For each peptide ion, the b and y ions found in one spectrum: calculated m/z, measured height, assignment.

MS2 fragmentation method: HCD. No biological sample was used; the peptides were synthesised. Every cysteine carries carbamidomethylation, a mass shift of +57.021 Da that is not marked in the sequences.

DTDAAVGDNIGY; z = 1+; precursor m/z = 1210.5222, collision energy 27
182.081	1	y1
217.082	5	b2
239.103	1	y2
332.109	10	b3
352.187	4	y3
403.146	30	b4
466.230	2	y4
474.183	100	b5
573.251	58	b6
581.257	2	y5
630.273	12	b7
638.278	7	y6
737.346	20	y7
745.300	11	b8
808.384	6	y8
859.343	24	b9
972.427	51	b10
1029.448	15	b11

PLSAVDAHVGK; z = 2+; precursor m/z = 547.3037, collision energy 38
147.113	46	y1
204.134	43	y2
211.144	100	b2
298.176	41	b3
303.203	43	y3
363.201	4	y7 2+
369.213	18	b4
396.206	16	b8 2+
440.262	54	y4
442.235	4	y9 2+
511.299	54	y5
583.309	10	b6
626.326	35	y6
654.346	6	b7
725.394	29	y7
791.405	9	b8
796.431	23	y8
883.463	100	y9
996.547	33	y10

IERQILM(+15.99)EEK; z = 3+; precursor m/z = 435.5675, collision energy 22
147.113	2	y1
200.121	1	b3 2+
243.134	5	b2
264.150	5	b4 2+
276.155	5	y2
276.620	1	y4 2+
320.692	10	b5 2+
333.162	6	y5 2+
377.235	4	b6 2+
389.704	1	y6 2+
399.235	1	b3
405.198	4	y3
450.752	2	b7 2+
515.273	2	b8 2+
527.294	12	b4
531.784	31	y8 2+
552.233	32	y4
579.795	1	b9 2+
596.306	100	y9 2+
640.378	22	b5
665.317	22	y5
753.462	3	b6
778.401	2	y6
900.497	1	b7

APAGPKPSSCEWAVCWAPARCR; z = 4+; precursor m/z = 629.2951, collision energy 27
169.097	20	b2
175.119	3	y1
240.134	8	b3
297.156	5	b4
330.174	3	y5 2+
365.693	5	y6 2+
392.524	2	y9 3+
397.214	2	b9 2+
458.732	9	y7 2+
477.229	6	b10 2+
478.229	6	y11 3+
522.303	4	b6
538.747	32	y8 2+
541.750	13	b11 2+
574.587	3	y13 3+
588.282	52	y9 2+
623.800	100	y10 2+
634.790	13	b12 2+
664.959	7	y16 3+
670.309	9	b13 2+
706.388	4	b8
707.657	3	y17 3+
716.840	85	y11 2+
719.843	2	b14 2+
740.008	6	y18 3+
759.015	30	y19 3+
781.361	31	y12 2+
782.694	84	y20 3+
793.420	6	b9
815.045	12	y21 3+
861.377	8	y13 2+
904.893	4	y14 2+
953.451	5	b10
996.935	27	y16 2+
1012.461	4	b19 2+
1082.494	18	b11

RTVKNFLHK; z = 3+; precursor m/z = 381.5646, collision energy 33
147.113	48	y1
258.156	72	b2
272.666	6	y4 2+
284.172	100	y2
300.185	20	b5 2+
329.687	6	y5 2+
357.224	92	b3
373.719	9	b6 2+
397.256	30	y3
485.319	81	b4
498.791	13	b8 2+
544.324	38	y4
599.362	19	b5
658.367	31	y5
746.431	14	b6
786.462	4	y6
859.515	19	b7

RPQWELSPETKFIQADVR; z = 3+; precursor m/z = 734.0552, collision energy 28
175.119	9	y1
254.161	2	b2
274.187	100	y2
382.220	2	b3
389.214	3	y3
449.233	2	b7 2+
460.251	8	y4
488.782	5	y8 2+
497.759	1	b8 2+
539.306	13	y9 2+
568.299	2	b4
588.310	28	y5
612.804	4	b10 2+
652.354	16	y11 2+
676.852	5	b11 2+
695.870	3	y12 2+
697.342	17	b5
701.394	34	y6
750.386	20	b12 2+
806.928	8	b13 2+
810.426	13	b6
848.462	63	y7
870.957	2	b14 2+
897.458	46	b7
906.476	3	b15 2+
963.989	44	b16 2+
976.557	10	y8
1013.523	2	b17 2+
1077.605	9	y9
1123.553	30	b9
1224.601	18	b10
1303.700	5	y11
1352.696	3	b11

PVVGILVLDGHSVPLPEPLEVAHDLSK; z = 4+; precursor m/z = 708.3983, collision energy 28
147.113	8	y1
197.128	80	b2
296.197	27	b3
353.218	12	b4
449.735	5	y8 2+
466.302	16	b5
550.827	5	b11 2+
554.803	100	y10 2+
579.386	10	b6
594.343	21	b12 2+
599.315	7	y5
623.335	5	y17 3+
642.342	7	y18 3+
643.877	21	b13 2+
667.851	69	y12 2+
670.352	15	y6
678.455	7	b7
680.685	5	y19 3+
692.403	10	b14 2+
748.945	26	b15 2+
751.402	12	y21 3+
769.420	18	y7
772.920	48	y14 2+
789.097	27	y22 3+
790.446	6	b23 3+
797.472	6	b16 2+
822.454	8	y15 2+
826.792	9	y23 3+
845.799	37	y24 3+
861.993	21	b17 2+
865.970	6	y16 2+
866.483	8	b25 3+
878.822	74	y25 3+
898.463	21	y8
1011.547	9	y9
1031.583	6	b20 2+
1108.600	33	y10
1286.747	13	b13
1334.695	14	y12

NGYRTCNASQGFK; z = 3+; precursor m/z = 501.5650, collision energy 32
147.113	56	y1
172.072	12	b2
240.134	7	y4 2+
283.650	3	y5 2+
294.181	17	y2
335.135	4	b3
351.203	50	y3
456.206	5	y8 2+
479.261	31	y4
566.293	100	y5
584.780	29	y10 2+
592.284	9	b5
637.330	42	y6
666.312	41	y11 2+
694.822	92	y12 2+
751.373	28	y7
866.357	6	b7

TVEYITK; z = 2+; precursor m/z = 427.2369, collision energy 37
147.113	28	y1
201.123	29	b2
248.160	100	y2
330.166	4	b3
361.245	25	y3
493.229	1	b4
524.308	15	y4
606.313	1	b5
653.350	20	y5
752.419	3	y6

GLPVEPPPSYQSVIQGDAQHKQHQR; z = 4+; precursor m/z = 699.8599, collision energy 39
171.113	30	b2
175.119	100	y1
268.166	25	b3
303.178	30	y2
367.234	8	b4
383.195	18	y9 3+
417.228	20	y6 2+
440.236	40	y3
516.776	27	y8 2+
568.295	66	y4
574.289	10	y9 2+
602.800	42	y10 2+
666.829	18	y11 2+
696.390	56	y5
723.371	51	y12 2+
735.370	22	y19 3+
772.906	12	y13 2+
786.401	8	b22 3+
816.422	47	y14 2+
833.449	47	y6
874.467	13	b9
961.507	16	y7
1032.545	21	y8
1102.551	9	y19 2+
1147.572	9	y9
1204.593	38	y10
1332.652	23	y11
1445.736	8	y12

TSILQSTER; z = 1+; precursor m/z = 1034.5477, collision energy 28
175.119	100	y1
302.171	28	b3
415.255	21	b4
492.241	15	y4
543.314	14	b5
620.300	8	y5
630.346	10	b6

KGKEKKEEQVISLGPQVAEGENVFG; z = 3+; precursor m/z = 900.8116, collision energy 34
186.124	32	b2
223.108	89	y2
543.301	25	b9 2+
592.835	27	b10 2+
649.377	35	b11 2+
692.893	30	b12 2+
749.435	43	b13 2+
777.946	100	b14 2+
890.502	92	b16 2+
940.036	50	b17 2+
975.555	29	b18 2+
1040.076	15	b19 2+
1068.587	18	b20 2+
1085.595	28	b9
1133.108	18	b21 2+
1184.663	27	b10
1190.129	28	b22 2+
1297.747	32	b11
1497.864	13	b13

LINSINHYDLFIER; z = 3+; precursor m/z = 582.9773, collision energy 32
175.119	48	y1
227.175	90	b2
304.162	8	y2
341.218	14	b3
417.246	10	y3
546.777	28	y8 2+
564.314	20	y4
603.799	29	y9 2+
660.341	16	y10 2+
677.398	35	y5
703.857	32	y11 2+
760.878	100	y12 2+
792.425	39	y6
792.436	39	b7
817.420	26	y13 2+
955.488	62	y7
955.500	62	b8
1092.547	31	y8
1206.590	31	y9
1406.706	3	y11